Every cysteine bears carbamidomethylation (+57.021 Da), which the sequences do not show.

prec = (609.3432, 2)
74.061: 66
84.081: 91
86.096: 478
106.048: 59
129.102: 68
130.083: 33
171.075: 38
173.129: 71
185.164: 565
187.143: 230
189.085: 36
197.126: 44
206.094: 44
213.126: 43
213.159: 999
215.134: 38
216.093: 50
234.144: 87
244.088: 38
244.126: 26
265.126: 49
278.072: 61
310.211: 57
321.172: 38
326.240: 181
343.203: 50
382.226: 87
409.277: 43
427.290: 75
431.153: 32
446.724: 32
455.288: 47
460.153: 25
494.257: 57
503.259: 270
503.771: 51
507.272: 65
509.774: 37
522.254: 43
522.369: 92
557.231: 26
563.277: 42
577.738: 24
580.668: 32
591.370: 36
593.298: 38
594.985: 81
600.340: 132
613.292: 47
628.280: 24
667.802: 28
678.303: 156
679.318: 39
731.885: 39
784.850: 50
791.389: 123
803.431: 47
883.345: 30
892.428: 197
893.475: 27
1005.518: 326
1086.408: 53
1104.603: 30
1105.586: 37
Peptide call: IVLTIDNQSSK
Conf.: 99%
Mods: none
Mass error: +4.5 ppm
Intensity explained: 67%
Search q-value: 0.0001
Protein: Patellin-3 (L484_008304, W9RNQ0)
Protein positions: 610-620
Neutral mass: 1216.672 Da
Assigned peaks:
74.061: 66 = immonium T
84.081: 91 = immonium K-NH3
86.096: 478 = immonium L/I
106.048: 59 = ?
129.102: 68 = y1-H2O
130.083: 33 = ?
171.075: 38 = ?
173.129: 71 = ?
185.164: 565 = a2
187.143: 230 = ?
189.085: 36 = ?
197.126: 44 = ?
206.094: 44 = ?
213.126: 43 = ?
213.159: 999 = b2
215.134: 38 = ?
216.093: 50 = ?
234.144: 87 = y2
244.088: 38 = ?
244.126: 26 = ?
265.126: 49 = ?
278.072: 61 = ?
310.211: 57 = ?
321.172: 38 = y3
326.240: 181 = b3
343.203: 50 = ?
382.226: 87 = ?
409.277: 43 = b4-H2O
427.290: 75 = b4
431.153: 32 = ?
446.724: 32 = y8^2
455.288: 47 = ?
460.153: 25 = ?
494.257: 57 = y9-H2O^2
503.259: 270 = y9^2
503.771: 51 = ?
507.272: 65 = ?
509.774: 37 = ?
522.254: 43 = ?
522.369: 92 = b5-H2O
557.231: 26 = ?
563.277: 42 = y5
577.738: 24 = ?
580.668: 32 = ?
591.370: 36 = ?
593.298: 38 = ?
594.985: 81 = ?
600.340: 132 = precursor-H2O^2
613.292: 47 = ?
628.280: 24 = ?
667.802: 28 = ?
678.303: 156 = y6
679.318: 39 = ?
731.885: 39 = ?
784.850: 50 = ?
791.389: 123 = y7
803.431: 47 = ?
883.345: 30 = ?
892.428: 197 = y8
893.475: 27 = ?
1005.518: 326 = y9
1086.408: 53 = ?
1104.603: 30 = y10
1105.586: 37 = ?

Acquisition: Sampled organism(s): Morus alba. Recorded for this sample: material: suspension culture cells; extract: total protein, phenol extraction, tryptic digest. Protein digestion was performed with trypsin. Acquired on 6550 iFunnel Q-TOF LC/MS with CID.